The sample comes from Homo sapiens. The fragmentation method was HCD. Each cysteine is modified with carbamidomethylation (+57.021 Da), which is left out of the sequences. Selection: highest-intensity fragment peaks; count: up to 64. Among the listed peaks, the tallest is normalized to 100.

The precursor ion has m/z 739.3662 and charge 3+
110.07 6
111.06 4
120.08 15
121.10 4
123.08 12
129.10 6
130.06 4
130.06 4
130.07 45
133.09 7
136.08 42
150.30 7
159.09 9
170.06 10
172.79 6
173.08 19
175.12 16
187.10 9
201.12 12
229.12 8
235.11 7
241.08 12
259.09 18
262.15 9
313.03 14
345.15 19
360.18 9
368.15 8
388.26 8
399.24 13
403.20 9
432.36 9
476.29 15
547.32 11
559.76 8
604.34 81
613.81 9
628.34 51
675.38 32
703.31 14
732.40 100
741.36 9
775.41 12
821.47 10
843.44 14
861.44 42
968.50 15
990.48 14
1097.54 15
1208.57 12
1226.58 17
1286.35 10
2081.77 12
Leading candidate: Q[+0.9840]LRPLTEEEEEEGAGATLSR (prob. 0.99)
Formula: C91H150N26O38; Theoretical neutral mass: 2215.0604 Da; Precursor error: +7.4 ppm; Share of listed intensity explained: 51%; From protein: Baculoviral IAP repeat-containing protein 7 (BIRC7, Q96CA5); Residues: 58-77; Taxon: Homo sapiens; Observed mass: 2215.077 Da; Order taken from the database: Q1-R3, P4-E8, T17-L18
Peak assignments: 175.12: y1 | 262.15: y2 | 476.29: y4 | 547.32: y5 | 604.34: y6 | 675.38: y7 | 732.40: y8 | 861.44: y9 | 990.48: y10 | 399.24: b3 | 968.50: b8 | 1097.54: b9 | 1226.58: b10 | 843.44: y9-H2O | 1208.57: b10-H2O | 201.12: internal-LS | 241.08: internal-EE-H2O | 259.09: internal-EE